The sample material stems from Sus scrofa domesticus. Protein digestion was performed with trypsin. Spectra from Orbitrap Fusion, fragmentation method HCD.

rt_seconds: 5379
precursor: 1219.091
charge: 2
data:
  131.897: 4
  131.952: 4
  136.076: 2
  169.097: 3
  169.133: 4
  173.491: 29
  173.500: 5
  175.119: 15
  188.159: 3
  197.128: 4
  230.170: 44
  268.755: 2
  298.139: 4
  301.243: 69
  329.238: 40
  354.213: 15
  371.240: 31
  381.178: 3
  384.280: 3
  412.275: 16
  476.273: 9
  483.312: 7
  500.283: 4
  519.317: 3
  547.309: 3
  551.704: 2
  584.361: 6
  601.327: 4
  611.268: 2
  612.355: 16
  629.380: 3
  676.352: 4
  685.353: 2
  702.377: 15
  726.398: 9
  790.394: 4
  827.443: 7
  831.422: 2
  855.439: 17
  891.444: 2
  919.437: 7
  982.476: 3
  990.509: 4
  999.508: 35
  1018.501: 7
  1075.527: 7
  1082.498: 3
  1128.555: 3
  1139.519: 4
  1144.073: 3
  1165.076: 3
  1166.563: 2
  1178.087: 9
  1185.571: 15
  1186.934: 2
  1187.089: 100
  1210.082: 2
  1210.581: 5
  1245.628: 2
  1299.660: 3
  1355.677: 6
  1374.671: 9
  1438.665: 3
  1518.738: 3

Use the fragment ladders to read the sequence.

A precursor at m/z 1219.091 with charge 2+ means a neutral mass of 2436.167 Da.

Stepping through the y ions from the C-terminus, beginning from water plus a proton (19.018):
y1 175.119: +156.101 = R
y3 371.240: +196.121 = a gap consistent with P + V
y4 500.283: +129.043 = E
y5 601.327: +101.044 = T
y6 702.377: +101.050 = T
y7 831.422: +129.045 = E
y9 999.508: +168.086 = a gap consistent with A + P
y10 1128.555: +129.047 = E
y11 1185.571: +57.016 = G
y13 1355.677: +170.106 = a gap consistent with A + V, or G + L/I
y14 1518.738: +163.061 = Y
Gap from the last y ion to MH+: 918.44 = unidentified residues

b ladder as read from the N-terminus, with a proton (1.007) as the base:
b1 329.238: +328.231 = V with the terminal +229.16
b2 476.273: +147.035 = M(+15.99)
b3 547.309: +71.036 = A
b4 676.352: +129.043 = E
b5 790.394: +114.042 = N
b6 919.437: +129.043 = E
b7 1082.498: +163.061 = Y
b8 1139.519: +57.021 = G
b? 1438.665: +299.146 = a gap consistent with L/I + W

Joining the ladders at b 1139.519 and y 1185.571: 113.09 = L/I

From these steps alone: [+229.1629]-VM[+15.9949]AENEYGLGE(168.086 Da)ETTE(196.121 Da)R. Read L as L or I.

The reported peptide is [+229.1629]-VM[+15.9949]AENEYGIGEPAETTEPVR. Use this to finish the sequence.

168.086: PA, 168.090 by calculation
196.121: PV, 196.121 by calculation
The whole peptide comes to 2436.168 Da, against 2436.167 measured.

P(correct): 99%
Fragment ions:
175.119: y1
371.240: y3
500.283: y4
601.327: y5
702.377: y6
831.422: y7
999.508: y9
1128.555: y10
1185.571: y11
1355.677: y13
1518.738: y14
329.238: b1
476.273: b2
547.309: b3
676.352: b4
790.394: b5
919.437: b6
1082.498: b7
1139.519: b8
1438.665: b11
354.213: y3-17
685.353: y6-17
982.476: y9-17
412.275: b2-64
483.312: b3-64
612.355: b4-64
726.398: b5-64
855.439: b6-64
1018.501: b7-64
1075.527: b8-64
1245.628: b10-64
1374.671: b11-64
301.243: a1
519.317: a3
891.444: a6
1187.089: precursor-64(2+)
1210.082: precursor-18(2+)
1210.581: precursor-17(2+)
169.097: PA internal
169.133: PV-28 internal
197.128: PV internal
298.139: EPA internal
136.076: imm Y
230.170: intact tag